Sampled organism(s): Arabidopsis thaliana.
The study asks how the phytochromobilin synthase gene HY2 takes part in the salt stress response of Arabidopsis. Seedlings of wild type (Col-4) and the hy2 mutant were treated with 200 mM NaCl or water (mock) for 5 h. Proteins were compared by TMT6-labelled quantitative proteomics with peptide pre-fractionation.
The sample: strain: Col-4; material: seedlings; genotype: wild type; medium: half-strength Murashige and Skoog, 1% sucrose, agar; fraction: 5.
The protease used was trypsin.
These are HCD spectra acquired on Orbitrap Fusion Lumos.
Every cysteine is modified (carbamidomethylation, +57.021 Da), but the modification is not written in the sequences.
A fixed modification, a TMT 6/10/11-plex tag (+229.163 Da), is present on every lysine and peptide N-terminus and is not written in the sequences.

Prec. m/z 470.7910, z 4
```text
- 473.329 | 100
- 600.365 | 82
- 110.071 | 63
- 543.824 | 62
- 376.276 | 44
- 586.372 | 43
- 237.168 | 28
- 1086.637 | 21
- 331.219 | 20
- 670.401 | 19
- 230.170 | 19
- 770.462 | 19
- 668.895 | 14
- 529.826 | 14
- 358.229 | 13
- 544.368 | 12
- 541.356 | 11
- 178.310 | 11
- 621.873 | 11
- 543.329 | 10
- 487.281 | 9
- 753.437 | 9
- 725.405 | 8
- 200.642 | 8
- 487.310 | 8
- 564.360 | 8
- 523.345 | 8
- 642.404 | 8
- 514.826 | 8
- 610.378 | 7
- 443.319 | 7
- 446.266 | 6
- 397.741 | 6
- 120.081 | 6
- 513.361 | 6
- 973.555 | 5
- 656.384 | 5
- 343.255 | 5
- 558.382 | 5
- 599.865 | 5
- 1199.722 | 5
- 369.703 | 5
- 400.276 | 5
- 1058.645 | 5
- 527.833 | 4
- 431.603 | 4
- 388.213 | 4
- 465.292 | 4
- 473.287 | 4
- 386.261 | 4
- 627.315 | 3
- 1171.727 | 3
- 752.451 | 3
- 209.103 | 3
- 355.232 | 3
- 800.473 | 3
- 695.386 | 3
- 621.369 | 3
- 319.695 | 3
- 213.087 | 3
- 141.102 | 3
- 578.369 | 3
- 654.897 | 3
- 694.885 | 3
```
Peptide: not identified
Observed mass: 1879.135 Da